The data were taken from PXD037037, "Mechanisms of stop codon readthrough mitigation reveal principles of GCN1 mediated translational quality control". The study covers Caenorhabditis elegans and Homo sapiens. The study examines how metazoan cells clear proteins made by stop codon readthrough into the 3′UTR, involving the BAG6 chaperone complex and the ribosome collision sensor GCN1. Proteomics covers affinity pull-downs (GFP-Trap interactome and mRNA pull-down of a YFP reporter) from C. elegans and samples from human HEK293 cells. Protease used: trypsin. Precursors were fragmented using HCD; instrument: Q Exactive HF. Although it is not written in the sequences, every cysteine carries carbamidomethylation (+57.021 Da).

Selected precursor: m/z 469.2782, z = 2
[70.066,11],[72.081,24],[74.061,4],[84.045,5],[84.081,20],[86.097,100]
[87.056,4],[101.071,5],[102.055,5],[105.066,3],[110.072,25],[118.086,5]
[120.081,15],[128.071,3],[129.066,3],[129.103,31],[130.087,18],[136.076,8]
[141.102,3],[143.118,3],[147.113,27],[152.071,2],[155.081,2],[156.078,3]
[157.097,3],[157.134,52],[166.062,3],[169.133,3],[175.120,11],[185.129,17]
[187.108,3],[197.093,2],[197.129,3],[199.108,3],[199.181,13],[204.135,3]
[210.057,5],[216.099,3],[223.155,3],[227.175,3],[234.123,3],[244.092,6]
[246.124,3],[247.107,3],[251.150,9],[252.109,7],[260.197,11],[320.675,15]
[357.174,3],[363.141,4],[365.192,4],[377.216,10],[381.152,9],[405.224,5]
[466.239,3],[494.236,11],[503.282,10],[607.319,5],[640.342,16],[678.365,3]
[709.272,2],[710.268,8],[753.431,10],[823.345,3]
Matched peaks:
* 84.05 = E-H2O immonium
* 84.08 = K-NH3 immonium
* 86.10 = L/I immonium
* 87.06 = N immonium
* 102.06 = E immonium
* 110.07 = H immonium
* 129.10 = y1-H2O
* 130.09 = y1-NH3
* 147.11 = y1
* 157.13 = a2
* 185.13 = b2
* 199.18 = int(II-CO)
* 216.10 = int(NE-CO)
* 223.16 = int(IH-CO)
* 227.18 = int(II)
* 244.09 = int(NE)
* 251.15 = int(IH)
* 252.11 = int(HN)
* 260.20 = y2
* 320.68 = y5++
* 363.14 = int(HNE-H2O)
* 365.19 = int(IHN)
* 377.22 = y6++
* 381.15 = int(HNE)
* 494.24 = int(IHNE)
* 503.28 = y4
* 640.34 = y5
* 678.37 = b6
* 753.43 = y6
Peptide: AIIHNELK, probability 98%
Modified residues: none
Precursor error: +2.8 ppm
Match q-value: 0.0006
From protein: Serine protease K12H4.7 (C26B9.5, Q18198)
Residues: 503-510
Species: Caenorhabditis elegans
Observed mass: 936.542 Da
Order not shown by the fragments: A1-I2, N5-E6